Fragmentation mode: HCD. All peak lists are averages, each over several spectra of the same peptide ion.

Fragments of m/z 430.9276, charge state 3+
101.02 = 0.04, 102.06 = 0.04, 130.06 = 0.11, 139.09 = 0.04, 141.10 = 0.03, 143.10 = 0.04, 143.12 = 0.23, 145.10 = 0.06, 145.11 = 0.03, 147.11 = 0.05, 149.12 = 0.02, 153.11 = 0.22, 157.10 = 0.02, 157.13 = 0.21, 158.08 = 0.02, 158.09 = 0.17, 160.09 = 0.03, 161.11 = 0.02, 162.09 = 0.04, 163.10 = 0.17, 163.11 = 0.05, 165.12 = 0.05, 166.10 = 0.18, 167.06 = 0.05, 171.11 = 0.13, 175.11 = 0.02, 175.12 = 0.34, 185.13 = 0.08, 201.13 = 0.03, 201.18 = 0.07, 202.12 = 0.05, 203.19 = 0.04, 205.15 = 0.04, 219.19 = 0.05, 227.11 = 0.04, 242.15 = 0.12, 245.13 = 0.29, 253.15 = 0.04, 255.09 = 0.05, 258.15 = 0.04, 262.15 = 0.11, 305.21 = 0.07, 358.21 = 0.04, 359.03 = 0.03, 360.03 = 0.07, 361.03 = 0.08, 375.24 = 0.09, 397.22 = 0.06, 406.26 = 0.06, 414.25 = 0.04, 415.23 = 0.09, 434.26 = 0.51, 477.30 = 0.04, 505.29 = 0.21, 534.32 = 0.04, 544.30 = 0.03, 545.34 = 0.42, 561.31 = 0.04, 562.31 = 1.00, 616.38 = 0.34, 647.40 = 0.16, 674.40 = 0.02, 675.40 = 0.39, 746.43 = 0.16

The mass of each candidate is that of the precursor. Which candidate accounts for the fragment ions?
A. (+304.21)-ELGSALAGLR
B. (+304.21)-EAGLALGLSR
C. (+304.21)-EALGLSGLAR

Select B ((+304.21)-EAGLALGLSR). Matching the b and y ions to the spectrum gives 2 for A, 10 for B and 5 for C.

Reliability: 0.99
Marked peaks:
562.31 → b3
434.26 → b1
545.34 → y5
675.40 → b4
616.38 → y6
175.12 → y1
245.13 → y2-NH3
143.12 → int(GL-CO)
505.29 → b2
157.13 → int(LA-CO)
158.09 → y1-NH3
647.40 → a4
746.43 → b5
171.11 → int(GL)
242.15 → int(AGL)
262.15 → y2
375.24 → y3
415.23 → y4-NH3
185.13 → int(LA)
305.21 → intact tag
406.26 → a1
534.32 → a3
477.30 → a2
358.21 → y3-NH3
414.25 → y4-H2O
102.06 → imm(E)
258.15 → int(GLS)
544.30 → b3-H2O
201.13 → int(LS)